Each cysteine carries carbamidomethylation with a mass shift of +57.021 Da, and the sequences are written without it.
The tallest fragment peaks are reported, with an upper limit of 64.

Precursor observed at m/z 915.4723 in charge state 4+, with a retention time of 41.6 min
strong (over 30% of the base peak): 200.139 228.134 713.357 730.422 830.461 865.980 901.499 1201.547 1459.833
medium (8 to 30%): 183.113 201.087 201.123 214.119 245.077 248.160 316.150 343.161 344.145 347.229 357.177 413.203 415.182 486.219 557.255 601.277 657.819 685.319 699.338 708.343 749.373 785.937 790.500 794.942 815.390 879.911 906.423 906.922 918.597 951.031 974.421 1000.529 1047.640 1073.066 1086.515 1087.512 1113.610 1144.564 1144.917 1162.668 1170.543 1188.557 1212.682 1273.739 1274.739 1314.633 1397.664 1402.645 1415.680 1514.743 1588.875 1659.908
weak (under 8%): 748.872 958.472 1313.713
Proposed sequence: NIEEARPFEDLTVDEVAAAEPSIDEKTTKLVTK
Certainty: confident, 99%
Modifications: none; Formula: C159H260N40O58; Mass error: -0.7 ppm; Explained intensity: 84%; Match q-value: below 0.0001; Source protein: ATP synthase subunit d, mitochondrial (CTHT_0014470, G0S1Q8); Protein's organism: Chaetomium thermophilum; Residues the ladder does not order: N1-I2, P7-E9, P21-I23, T27-L30, T32-K33
Fragment annotation:
183.113: internal-TV-H2O
200.139: a2
201.087: internal-EA
201.123: internal-TV
214.119: internal-AAA
228.134: b2
245.077: internal-ED
248.160: y2
316.150: internal-TVD
343.161: internal-AAAE
344.145: internal-VDE
347.229: y3
357.177: b3
413.203: internal-PSID
415.182: internal-DEVA
486.219: b4
557.255: b5
601.277: b10++
657.819: b11++
699.338: b12-H2O++
708.343: b12++
713.357: b6
730.422: y13++
748.872: b13-H2O++
749.373: b13-H2O++ isotope
785.937: y14-H2O++
790.500: y7
794.942: y14++
815.390: b14++
830.461: y15++
865.980: y16++
879.911: b15++
901.499: y17++
918.597: y8
951.031: y18++
1047.640: y9
1073.066: y20++
1086.515: b9
1162.668: y10
1201.547: b10
1314.633: b11
1397.664: b12-H2O
1415.680: b12
1459.833: y13
1514.743: b13
1588.875: y14
1659.908: y15

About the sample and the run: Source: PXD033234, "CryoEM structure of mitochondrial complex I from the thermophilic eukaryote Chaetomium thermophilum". The sample derives from Thermochaetoides thermophila. Experimental condition: material: purified mitochondrial complex I. Protein digestion was performed with trypsin. Instrument used: Orbitrap Fusion Lumos. Fragmentation used: HCD.